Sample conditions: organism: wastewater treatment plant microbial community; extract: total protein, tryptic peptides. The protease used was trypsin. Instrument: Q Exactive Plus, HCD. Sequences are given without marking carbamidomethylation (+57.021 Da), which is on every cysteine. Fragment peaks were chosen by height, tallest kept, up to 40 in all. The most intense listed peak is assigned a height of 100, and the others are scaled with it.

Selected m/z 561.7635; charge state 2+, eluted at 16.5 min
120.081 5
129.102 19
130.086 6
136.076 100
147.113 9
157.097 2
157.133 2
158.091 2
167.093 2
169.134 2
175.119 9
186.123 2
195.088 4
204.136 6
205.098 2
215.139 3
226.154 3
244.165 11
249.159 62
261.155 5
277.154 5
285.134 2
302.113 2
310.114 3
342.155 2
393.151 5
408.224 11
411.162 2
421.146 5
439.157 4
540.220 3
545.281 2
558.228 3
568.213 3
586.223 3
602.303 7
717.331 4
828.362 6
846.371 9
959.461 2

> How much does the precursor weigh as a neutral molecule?
With 1.00728 as the proton mass, (m/z − 1.00728) × 2 = 1121.512 Da.

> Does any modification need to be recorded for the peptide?
No, none.

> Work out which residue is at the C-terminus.
K, that is, lysine.

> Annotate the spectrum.
147.113  y1 +K
204.136  y2 +G
261.155  y3 +G
408.224  y4 +F
545.281  y5 +H
602.303  y6 +G
717.331  y7 +D
846.371  y8 +E
959.461  y9 +I
277.154  b2 +YI
129.102  y1-H2O
130.086  y1-NH3
186.123  y2-H2O
828.362  y8-H2O
249.159  a2
167.093  int(GH-CO)
195.088  int(GH)
205.098  int(FG)
285.134  int(HF)
310.114  int(DGH)
342.155  int(GHF)
439.157  int(EDGH)
120.081  imm(F)
136.076  imm(Y)

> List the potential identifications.
YIEDGHFGGK
How sure: 99%